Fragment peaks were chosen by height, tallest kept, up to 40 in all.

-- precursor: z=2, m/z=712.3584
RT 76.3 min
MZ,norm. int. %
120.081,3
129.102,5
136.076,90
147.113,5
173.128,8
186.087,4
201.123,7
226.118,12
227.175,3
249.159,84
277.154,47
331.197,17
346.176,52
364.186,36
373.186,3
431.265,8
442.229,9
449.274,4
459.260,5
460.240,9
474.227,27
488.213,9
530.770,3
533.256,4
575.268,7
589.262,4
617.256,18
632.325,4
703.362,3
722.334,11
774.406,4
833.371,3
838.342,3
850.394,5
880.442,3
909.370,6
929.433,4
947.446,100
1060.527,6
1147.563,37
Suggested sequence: YLSLPQFDEPSK (near certain)
Modifications: none
Monoisotopic mass: 1422.7031 Da
Matched intensity: 93%
Backbone bonds with an ion: 9 of 11
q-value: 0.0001
Protein: Acyl-CoA synthetase (GL50803_0086511, A0A644F3M5)
Residues: 739-750
Observed mass: 1422.702 Da
Fragment assignments: immonium F = 120.08, y1-H2O+ = 129.10, immonium Y = 136.08, y1+ = 147.11, internal LS-CO = 173.13, internal LS = 201.12, internal PQ = 226.12, a2+ = 249.16, b2+ = 277.15, y3+ = 331.20, b3-H2O+ = 346.18, b3+ = 364.19, internal PQF = 373.19, y4-H2O+ = 442.23, b4-H2O+ = 459.26, y4+ = 460.24, y8++ = 474.23, internal PQFD = 488.21, y9++ = 530.77, y5+ = 575.27, internal PQFDE = 617.26, y6+ = 722.33, y7-NH3+ = 833.37, y7+ = 850.39, y8-H2O+ = 929.43, y8+ = 947.45, y9+ = 1060.53, y10+ = 1147.56

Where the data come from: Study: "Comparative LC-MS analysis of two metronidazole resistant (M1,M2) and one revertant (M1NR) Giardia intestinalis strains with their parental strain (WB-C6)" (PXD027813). Sampled organism(s): Giardia lamblia ATCC 50803. Sample details: material: trophozoite cells; medium: TYI-S-33; strain: WB-C6; genotype: parental, metronidazole sensitive. The sample was digested using trypsin. Spectra from Q Exactive Plus, fragmentation method HCD.